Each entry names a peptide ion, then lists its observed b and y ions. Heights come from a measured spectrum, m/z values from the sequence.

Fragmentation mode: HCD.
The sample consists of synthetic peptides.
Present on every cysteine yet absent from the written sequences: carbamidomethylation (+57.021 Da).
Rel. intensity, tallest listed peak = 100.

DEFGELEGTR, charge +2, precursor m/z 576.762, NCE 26
175.119 -> I=5 = y1
245.077 -> I=74 = b2
276.167 -> I=2 = y2
333.188 -> I=23 = y3
392.145 -> I=10 = b3
449.167 -> I=7 = b4
454.727 -> I=40 = y8^2+
462.231 -> I=26 = y4
575.315 -> I=40 = y5
578.209 -> I=6 = b5
691.293 -> I=4 = b6
704.357 -> I=21 = y6
761.379 -> I=100 = y7
908.447 -> I=76 = y8

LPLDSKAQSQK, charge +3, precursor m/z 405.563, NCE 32
147.113 -> I=37 = y1
211.144 -> I=51 = b2
275.171 -> I=12 = y2
345.201 -> I=17 = y6^2+
362.203 -> I=49 = y3
363.213 -> I=6 = b7^2+
388.717 -> I=83 = y7^2+
439.255 -> I=3 = b4
446.230 -> I=87 = y8^2+
490.262 -> I=24 = y4
502.772 -> I=100 = y9^2+
551.299 -> I=67 = y10^2+
561.299 -> I=98 = y5
689.394 -> I=22 = y6
776.426 -> I=51 = y7
891.453 -> I=88 = y8
1004.537 -> I=28 = y9

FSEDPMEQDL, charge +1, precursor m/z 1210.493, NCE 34
132.102 -> I=20 = y1
235.108 -> I=46 = b2
247.129 -> I=33 = y2
479.177 -> I=70 = b4
576.230 -> I=38 = b5
707.271 -> I=39 = b6
732.323 -> I=100 = y6
836.313 -> I=34 = b7
964.372 -> I=14 = b8

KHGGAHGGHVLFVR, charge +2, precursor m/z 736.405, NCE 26
175.119 -> I=9 = y1
266.161 -> I=9 = b2
274.187 -> I=2 = y2
323.183 -> I=2 = b3
421.256 -> I=3 = y3
451.241 -> I=5 = b5
511.288 -> I=3 = y9^2+
534.340 -> I=3 = y4
575.317 -> I=3 = y11^2+
588.300 -> I=7 = b6
603.828 -> I=25 = y12^2+
633.408 -> I=3 = y5
672.358 -> I=100 = y13^2+
827.489 -> I=2 = y7
884.510 -> I=11 = y8
1021.569 -> I=9 = y9
1149.628 -> I=6 = y11
1206.649 -> I=23 = y12
1297.691 -> I=2 = b13

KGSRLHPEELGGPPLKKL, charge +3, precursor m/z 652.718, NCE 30
132.102 -> I=3 = y1
260.197 -> I=70 = y2
340.204 -> I=23 = b6^2+
348.244 -> I=5 = y6^2+
376.755 -> I=3 = y7^2+
388.292 -> I=18 = y3
388.730 -> I=7 = b7^2+
405.266 -> I=2 = y8^2+
429.257 -> I=3 = b4
453.251 -> I=34 = b8^2+
517.773 -> I=51 = b9^2+
526.329 -> I=2 = y10^2+
542.341 -> I=6 = b5
574.315 -> I=34 = b10^2+
598.429 -> I=6 = y5
602.825 -> I=15 = b11^2+
631.336 -> I=64 = b12^2+
639.377 -> I=41 = y12^2+
679.400 -> I=100 = b6
679.862 -> I=40 = b13^2+
695.481 -> I=19 = y6
707.906 -> I=2 = y13^2+
728.389 -> I=24 = b14^2+
752.503 -> I=8 = y7
784.931 -> I=62 = b15^2+
809.524 -> I=30 = y8
848.978 -> I=48 = b16^2+
905.495 -> I=5 = b8
914.526 -> I=9 = y17^2+
922.608 -> I=12 = y9
1034.538 -> I=6 = b9
1051.651 -> I=14 = y10
1147.622 -> I=3 = b10
1204.643 -> I=3 = b11
1261.665 -> I=9 = b12
1277.746 -> I=2 = y12